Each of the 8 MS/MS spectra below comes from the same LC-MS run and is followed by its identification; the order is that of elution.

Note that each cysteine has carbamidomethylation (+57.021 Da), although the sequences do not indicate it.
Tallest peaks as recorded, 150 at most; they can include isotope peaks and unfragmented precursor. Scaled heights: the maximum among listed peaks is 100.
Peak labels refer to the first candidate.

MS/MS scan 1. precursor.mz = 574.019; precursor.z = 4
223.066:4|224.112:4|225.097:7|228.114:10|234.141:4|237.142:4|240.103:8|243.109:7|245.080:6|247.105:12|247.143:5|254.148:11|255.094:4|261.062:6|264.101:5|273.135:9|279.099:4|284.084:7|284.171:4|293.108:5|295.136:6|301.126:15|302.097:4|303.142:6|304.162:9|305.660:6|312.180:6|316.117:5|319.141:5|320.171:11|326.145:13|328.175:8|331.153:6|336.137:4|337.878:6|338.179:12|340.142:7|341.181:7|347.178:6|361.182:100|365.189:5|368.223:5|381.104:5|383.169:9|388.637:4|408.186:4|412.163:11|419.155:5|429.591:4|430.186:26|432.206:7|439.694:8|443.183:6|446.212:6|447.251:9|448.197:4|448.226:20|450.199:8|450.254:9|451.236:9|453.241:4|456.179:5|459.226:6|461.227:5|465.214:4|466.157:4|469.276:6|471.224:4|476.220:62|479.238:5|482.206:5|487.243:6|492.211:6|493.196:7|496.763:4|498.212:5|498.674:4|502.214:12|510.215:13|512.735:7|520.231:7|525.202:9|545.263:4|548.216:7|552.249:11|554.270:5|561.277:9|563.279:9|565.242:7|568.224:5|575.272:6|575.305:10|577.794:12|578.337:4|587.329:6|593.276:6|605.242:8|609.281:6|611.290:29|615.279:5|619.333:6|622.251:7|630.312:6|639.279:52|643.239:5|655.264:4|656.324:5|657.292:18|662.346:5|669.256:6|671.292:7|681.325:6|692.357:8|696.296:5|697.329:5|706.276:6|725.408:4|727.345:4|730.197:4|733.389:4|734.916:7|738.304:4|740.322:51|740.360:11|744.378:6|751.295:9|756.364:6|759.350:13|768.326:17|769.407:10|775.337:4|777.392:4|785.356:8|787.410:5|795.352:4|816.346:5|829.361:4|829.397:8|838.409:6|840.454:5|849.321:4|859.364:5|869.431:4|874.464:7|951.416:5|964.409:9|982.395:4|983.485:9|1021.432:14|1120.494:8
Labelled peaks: b2-H2O (225.097), b2 (243.109), internal-PVG (254.148), internal-DGE (302.097), y2 (304.162), internal-SHT (326.145), b3-H2O (338.179), internal-PVGS (341.181), y3 (361.182), internal-GSHT (383.169), y7-H2O^2+ (430.186), internal-YEY (456.179), b4-NH3 (476.220), y9-H2O^2+ (502.214), y10-NH3^2+ (552.249), y11^2+ (609.281), y5-NH3 (622.251), y5 (639.279), b5 (656.324), y6 (740.322), b6-NH3 (768.326), b6 (785.356), y7-H2O (859.364), y8 (964.409), y9 (1021.432), y10 (1120.494)
Peptide: QNLHYEYKPVGSHTYDGER, probability 99%

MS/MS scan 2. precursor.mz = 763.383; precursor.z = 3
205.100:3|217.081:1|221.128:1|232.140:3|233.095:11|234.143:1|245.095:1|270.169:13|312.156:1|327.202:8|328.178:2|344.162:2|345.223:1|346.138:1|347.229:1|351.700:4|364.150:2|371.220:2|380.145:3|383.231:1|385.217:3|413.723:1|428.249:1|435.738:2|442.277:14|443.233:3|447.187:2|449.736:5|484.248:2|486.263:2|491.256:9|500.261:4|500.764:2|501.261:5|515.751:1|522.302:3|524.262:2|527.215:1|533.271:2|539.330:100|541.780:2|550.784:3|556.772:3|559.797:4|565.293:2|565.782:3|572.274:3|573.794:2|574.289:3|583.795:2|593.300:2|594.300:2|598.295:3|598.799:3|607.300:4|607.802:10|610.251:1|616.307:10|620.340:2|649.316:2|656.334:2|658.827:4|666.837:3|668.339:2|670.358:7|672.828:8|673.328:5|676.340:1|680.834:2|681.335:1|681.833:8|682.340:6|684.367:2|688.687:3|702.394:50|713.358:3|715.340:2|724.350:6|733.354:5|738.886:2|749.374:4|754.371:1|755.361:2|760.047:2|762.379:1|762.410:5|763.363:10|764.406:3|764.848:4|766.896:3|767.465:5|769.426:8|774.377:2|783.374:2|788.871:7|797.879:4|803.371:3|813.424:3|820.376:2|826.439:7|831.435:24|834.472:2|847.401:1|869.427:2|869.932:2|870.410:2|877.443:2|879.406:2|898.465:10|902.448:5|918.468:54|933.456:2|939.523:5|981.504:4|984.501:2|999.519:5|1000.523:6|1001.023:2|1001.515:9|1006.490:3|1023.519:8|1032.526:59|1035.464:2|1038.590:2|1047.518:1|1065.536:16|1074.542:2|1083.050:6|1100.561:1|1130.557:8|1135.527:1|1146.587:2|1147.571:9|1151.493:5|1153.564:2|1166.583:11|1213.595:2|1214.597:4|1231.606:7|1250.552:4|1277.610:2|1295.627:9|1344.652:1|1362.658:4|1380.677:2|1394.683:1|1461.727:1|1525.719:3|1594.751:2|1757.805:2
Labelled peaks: y2 (234.143), y3 (347.229), b7^2+ (413.723), y5 (620.340), b5 (656.334), b6 (713.358), b7 (826.439), y7 (877.443), b8 (939.523), y8 (1006.490), b9 (1038.590), y9 (1135.527), y10 (1250.552), b12-NH3 (1394.683)
Peptide: RLEEQGILVDEEQECLLSK, probability 90%
Source protein: Pentatricopeptide repeat-containing protein At4g01990, mitochondrial (At4g01990, Q93WC5)

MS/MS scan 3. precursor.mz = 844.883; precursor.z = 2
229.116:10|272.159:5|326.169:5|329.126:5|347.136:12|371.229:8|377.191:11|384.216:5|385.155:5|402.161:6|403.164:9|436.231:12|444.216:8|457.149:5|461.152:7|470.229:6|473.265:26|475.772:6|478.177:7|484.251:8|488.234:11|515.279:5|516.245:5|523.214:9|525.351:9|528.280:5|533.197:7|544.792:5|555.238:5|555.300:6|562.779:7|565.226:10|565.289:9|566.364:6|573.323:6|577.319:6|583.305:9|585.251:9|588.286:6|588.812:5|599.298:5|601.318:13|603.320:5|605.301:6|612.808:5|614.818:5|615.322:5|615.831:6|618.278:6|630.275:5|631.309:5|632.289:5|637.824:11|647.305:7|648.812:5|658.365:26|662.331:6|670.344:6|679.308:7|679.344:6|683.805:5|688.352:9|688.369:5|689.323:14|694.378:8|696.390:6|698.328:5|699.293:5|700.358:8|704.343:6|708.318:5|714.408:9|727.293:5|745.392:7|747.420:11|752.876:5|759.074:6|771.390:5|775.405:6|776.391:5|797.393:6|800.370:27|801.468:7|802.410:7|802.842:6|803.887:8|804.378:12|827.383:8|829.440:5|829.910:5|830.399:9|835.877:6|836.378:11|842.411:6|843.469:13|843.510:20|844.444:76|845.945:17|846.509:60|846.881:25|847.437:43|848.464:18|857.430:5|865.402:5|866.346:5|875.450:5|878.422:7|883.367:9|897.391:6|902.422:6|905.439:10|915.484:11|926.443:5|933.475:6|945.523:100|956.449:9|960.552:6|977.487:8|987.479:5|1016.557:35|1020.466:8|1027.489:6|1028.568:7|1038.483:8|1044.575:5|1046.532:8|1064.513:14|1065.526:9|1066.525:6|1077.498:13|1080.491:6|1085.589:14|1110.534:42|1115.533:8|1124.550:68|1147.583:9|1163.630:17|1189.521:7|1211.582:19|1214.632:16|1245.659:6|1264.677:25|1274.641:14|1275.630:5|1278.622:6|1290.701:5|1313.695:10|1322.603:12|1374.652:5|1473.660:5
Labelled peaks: b3-H2O (329.126), b3 (347.136), b4-NH3 (461.152), b4 (478.177), y5 (658.365), precursor-H2O^2+ (835.877), precursor-H2O^2+ isotope (836.378), b8-H2O (866.346), y8 (977.487), y9 (1064.513), y10-CH4SO (1147.583), y10 (1211.582), y11-CH4SO (1278.622), y12 (1473.660)
Peptide: QSMMFSATM[Oxidation]PSWIR, probability 90%

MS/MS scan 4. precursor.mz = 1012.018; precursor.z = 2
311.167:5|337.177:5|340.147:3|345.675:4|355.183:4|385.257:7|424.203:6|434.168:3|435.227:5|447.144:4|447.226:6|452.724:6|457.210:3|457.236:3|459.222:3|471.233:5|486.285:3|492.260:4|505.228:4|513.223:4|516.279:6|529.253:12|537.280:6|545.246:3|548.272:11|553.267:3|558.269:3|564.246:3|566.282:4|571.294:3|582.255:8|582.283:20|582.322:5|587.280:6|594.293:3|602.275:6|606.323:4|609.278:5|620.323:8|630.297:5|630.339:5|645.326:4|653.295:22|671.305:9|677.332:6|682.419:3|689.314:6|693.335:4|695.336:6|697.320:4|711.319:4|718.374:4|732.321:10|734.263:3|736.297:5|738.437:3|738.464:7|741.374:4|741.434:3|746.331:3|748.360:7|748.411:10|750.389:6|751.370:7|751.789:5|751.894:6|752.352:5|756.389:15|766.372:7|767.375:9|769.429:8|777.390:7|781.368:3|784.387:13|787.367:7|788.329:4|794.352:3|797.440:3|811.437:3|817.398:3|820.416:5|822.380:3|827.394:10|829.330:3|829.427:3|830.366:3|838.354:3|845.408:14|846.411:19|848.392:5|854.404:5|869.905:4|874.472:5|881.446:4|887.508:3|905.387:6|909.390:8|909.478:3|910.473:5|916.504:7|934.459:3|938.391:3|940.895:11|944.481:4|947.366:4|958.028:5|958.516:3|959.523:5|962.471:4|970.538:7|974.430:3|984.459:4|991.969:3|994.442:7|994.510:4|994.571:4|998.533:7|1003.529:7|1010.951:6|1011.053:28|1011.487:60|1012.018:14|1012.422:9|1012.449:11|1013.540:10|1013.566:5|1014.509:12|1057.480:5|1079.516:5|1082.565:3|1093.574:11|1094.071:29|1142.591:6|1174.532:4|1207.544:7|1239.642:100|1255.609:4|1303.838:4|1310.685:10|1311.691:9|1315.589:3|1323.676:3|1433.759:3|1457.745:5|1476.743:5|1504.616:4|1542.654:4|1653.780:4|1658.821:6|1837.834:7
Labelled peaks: y3 (385.257), b4-H2O (447.226), b5-H2O (548.272), b5 (566.282), y12^2+ (620.323), b6-H2O (695.336), a7 (756.389), b7-H2O (766.372), y8 (769.429), b7 (784.387), b8 (881.446), y9 (916.504), precursor^2+ (1012.018), y11 (1142.591), y12 (1239.642), y13 (1310.685), y13 isotope (1311.691), y14 (1457.745)
Peptide: ISYTTFAPPEFGAGQAPLR, probability 90%
Source protein: Mediator of RNA polymerase II transcription subunit 4 (MED4, Q9LZ00)

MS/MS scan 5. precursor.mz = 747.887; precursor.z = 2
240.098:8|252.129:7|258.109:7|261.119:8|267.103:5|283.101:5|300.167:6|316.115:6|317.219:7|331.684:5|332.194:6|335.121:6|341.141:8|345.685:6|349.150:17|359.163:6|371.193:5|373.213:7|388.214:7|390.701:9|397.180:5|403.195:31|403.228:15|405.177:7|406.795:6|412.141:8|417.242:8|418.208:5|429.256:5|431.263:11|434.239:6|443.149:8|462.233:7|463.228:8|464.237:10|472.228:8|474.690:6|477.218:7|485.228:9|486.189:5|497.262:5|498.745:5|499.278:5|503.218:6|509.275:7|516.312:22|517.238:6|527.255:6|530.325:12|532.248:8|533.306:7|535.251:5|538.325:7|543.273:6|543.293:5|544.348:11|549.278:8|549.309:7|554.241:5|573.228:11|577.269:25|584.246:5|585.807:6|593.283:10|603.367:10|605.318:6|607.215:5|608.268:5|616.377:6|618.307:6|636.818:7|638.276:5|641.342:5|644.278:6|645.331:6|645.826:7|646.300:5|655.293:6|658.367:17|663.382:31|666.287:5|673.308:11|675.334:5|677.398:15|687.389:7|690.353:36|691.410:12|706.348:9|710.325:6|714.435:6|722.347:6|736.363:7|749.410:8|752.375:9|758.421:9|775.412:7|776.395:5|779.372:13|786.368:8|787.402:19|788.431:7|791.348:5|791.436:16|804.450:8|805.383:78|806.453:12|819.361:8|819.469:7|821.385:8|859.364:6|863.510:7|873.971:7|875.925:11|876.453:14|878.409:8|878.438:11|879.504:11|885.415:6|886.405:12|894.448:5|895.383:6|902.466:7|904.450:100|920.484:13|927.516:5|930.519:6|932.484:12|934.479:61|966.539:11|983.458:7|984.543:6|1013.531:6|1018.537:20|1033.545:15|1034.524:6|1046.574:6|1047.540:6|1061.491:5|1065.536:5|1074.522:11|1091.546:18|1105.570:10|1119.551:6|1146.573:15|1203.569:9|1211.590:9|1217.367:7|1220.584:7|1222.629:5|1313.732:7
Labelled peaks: b3 (349.150), a4 (434.239), b4 (462.233), b5-H2O (543.293), y5-NH3 (641.342), y5 (658.367), b6-H2O (690.353), y6 (787.402), b8 (934.479), y8 (1033.545), b9 (1047.540)
Peptide: FSNLVFEPLWSR, probability 90%

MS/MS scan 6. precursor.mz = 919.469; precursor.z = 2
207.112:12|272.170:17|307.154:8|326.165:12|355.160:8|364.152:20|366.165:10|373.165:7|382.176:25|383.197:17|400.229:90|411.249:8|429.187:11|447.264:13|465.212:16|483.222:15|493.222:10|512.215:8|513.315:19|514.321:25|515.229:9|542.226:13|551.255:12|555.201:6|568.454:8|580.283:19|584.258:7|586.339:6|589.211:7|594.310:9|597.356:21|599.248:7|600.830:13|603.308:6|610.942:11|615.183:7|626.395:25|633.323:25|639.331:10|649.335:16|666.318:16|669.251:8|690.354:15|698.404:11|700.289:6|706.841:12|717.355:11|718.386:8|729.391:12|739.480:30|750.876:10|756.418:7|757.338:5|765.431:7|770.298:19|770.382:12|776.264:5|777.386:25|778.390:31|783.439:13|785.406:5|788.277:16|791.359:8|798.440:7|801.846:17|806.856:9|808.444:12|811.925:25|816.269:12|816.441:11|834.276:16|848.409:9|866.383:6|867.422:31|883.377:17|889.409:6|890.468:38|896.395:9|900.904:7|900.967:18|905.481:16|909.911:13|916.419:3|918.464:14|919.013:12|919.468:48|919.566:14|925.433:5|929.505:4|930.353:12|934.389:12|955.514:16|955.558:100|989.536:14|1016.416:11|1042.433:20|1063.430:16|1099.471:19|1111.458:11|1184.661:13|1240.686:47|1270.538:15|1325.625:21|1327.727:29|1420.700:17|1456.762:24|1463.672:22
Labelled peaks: a2 (207.112), y2 (272.170), internal-FES (364.152), b3 (382.176), y3 (400.229), y4 (513.315), y5 (626.395), y6 (739.480), b7 (770.298), b8 (883.377), precursor^2+ (919.468), y8 (955.558), b10 (1099.471), y11 (1240.686), b12 (1325.625), y12 (1327.727), b13-H2O (1420.700), y13 (1456.762)
Peptide: SFFESGDLSELLIQPR, probability 99%
Source protein: Aspartokinase 1, chloroplastic (AK1, Q9LYU8)

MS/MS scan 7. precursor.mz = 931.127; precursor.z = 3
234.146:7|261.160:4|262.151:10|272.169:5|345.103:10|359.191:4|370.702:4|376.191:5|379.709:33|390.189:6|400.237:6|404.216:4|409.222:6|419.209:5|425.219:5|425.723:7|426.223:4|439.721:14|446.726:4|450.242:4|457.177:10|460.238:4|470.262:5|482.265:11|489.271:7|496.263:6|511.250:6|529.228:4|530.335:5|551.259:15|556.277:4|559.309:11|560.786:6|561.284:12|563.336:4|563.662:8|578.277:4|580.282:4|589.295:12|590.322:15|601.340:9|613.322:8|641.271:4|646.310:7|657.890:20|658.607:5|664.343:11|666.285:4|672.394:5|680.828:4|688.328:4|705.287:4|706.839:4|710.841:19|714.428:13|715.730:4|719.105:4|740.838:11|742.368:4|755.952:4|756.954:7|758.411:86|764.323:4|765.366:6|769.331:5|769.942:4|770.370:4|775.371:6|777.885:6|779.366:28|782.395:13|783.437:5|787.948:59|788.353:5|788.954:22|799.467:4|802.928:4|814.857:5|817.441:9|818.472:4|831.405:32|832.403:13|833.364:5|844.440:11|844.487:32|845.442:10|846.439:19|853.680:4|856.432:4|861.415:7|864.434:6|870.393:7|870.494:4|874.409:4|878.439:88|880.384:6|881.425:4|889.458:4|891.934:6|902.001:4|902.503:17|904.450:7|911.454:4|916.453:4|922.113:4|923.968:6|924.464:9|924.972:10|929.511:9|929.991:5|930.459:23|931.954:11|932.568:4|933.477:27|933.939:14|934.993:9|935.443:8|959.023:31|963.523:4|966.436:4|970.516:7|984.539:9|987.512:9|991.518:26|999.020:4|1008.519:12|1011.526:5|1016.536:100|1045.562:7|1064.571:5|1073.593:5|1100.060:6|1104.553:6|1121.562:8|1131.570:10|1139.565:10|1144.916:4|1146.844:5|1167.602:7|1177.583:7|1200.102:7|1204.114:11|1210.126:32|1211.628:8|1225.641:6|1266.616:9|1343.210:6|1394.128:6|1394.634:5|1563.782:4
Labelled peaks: b2 (261.160), y3 (359.191), y4 (460.238), b4 (489.271), y9-H2O^2+ (496.263), y5 (559.309), y10-H2O^2+ (560.786), b5 (590.322), y6 (672.394), y14^2+ (782.395), b7 (817.441), y9-H2O (991.518), y11 (1266.616), y14 (1563.782)
Peptide: FLLDTVQTM[Oxidation]YPSLQEYSSIVTDPK, probability 90%

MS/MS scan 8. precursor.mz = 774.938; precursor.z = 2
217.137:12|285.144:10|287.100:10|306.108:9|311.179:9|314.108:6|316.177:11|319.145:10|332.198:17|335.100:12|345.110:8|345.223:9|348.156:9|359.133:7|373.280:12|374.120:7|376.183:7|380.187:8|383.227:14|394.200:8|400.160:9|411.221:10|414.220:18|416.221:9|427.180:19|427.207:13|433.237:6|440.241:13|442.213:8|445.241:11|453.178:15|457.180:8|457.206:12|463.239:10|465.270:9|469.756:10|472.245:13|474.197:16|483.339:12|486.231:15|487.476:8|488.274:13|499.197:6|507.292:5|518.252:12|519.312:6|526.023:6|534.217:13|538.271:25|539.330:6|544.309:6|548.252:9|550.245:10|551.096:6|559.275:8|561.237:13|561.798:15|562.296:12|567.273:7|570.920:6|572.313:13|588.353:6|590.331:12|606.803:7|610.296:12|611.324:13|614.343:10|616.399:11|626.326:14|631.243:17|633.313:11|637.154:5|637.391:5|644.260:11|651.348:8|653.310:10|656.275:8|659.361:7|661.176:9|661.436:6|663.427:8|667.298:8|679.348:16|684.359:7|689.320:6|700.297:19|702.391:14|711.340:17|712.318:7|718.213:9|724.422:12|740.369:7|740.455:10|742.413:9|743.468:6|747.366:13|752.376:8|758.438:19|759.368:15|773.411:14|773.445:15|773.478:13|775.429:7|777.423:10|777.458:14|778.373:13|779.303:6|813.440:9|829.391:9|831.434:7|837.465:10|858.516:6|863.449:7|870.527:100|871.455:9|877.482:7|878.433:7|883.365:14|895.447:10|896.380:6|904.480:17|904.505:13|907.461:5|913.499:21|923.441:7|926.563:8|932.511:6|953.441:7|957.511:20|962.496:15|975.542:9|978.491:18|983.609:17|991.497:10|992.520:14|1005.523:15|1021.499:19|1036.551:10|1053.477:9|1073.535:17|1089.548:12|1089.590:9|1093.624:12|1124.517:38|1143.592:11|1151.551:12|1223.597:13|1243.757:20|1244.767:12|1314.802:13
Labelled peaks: b3 (306.108), b4 (453.178), b5-H2O (548.252), a6 (651.348), b6 (679.348), y8 (870.527), y9 (983.609), b10 (1089.548), y11 (1243.757), y11 isotope (1244.767), y12 (1314.802)
Peptide: SM[Oxidation]AFLLPAIETVLK, probability 90%

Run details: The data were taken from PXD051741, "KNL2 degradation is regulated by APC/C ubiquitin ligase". Sampled organism(s): Arabidopsis thaliana. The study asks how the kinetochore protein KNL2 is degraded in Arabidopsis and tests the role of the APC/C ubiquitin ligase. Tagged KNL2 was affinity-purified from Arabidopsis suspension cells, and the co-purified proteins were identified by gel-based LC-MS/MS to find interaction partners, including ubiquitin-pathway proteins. The sample: extract: IgG bead affinity purification, in-gel tryptic digest. Proteins were cut into peptides with trypsin. Note that the instrument was maXis.